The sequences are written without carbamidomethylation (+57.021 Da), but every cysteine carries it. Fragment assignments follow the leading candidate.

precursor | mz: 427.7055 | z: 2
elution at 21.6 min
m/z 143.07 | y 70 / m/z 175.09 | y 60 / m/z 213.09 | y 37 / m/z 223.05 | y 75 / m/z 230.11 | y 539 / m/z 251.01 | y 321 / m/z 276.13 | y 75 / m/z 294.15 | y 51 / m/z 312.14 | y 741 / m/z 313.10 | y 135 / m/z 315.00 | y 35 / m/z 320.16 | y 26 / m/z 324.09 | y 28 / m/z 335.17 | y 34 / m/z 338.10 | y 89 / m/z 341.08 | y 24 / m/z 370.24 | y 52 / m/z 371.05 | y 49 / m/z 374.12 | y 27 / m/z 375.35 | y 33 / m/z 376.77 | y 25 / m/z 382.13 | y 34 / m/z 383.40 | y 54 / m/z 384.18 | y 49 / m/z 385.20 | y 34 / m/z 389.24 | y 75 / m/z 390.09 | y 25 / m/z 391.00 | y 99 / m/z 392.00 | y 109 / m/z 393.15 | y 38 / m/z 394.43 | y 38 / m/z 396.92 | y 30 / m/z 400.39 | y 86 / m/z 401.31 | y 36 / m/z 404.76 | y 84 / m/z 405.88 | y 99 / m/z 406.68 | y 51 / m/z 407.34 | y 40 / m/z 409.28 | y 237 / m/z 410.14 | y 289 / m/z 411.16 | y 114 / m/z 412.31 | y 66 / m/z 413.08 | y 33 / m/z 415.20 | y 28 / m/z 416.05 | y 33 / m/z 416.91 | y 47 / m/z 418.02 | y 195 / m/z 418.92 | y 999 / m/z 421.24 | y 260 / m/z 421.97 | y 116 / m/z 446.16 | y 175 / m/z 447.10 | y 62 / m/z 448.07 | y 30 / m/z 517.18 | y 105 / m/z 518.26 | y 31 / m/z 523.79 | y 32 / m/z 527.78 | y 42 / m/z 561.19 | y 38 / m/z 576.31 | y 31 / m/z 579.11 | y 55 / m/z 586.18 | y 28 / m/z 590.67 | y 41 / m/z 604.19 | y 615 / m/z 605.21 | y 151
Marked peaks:
  175.09 y1
  223.05 a2
  251.01 b2
  276.13 y2
  338.10 b3
  389.24 y3
  390.09 y3+i
  391.00 b4-H2O
  409.28 b4
  418.92 parent-H2O²⁺
  446.16 y4
  447.10 y4+i
  517.18 y5
  518.26 y5+i
  561.19 b6-H2O
  579.11 b6
  604.19 y6
  605.21 y6+i
Likeliest peptide: SM[+31.9898]SAGLTR, 90%
Elemental formula: C32H59N11O14S; Theoretical neutral mass: 853.3964 Da; Cleavages seen: 6 of 7; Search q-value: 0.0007; Source protein: AMP nucleosidase (amn, P0AE13)

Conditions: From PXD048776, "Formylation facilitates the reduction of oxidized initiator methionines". Source species: Escherichia coli. The sample: method: C18 nanoLC, Orbitrap Fusion Lumos, positive mode, DDA CID. Proteins were cut into peptides with trypsin. Fragmentation method: CID. Fragments were measured at unit resolution, so match them within 0.5 m/z.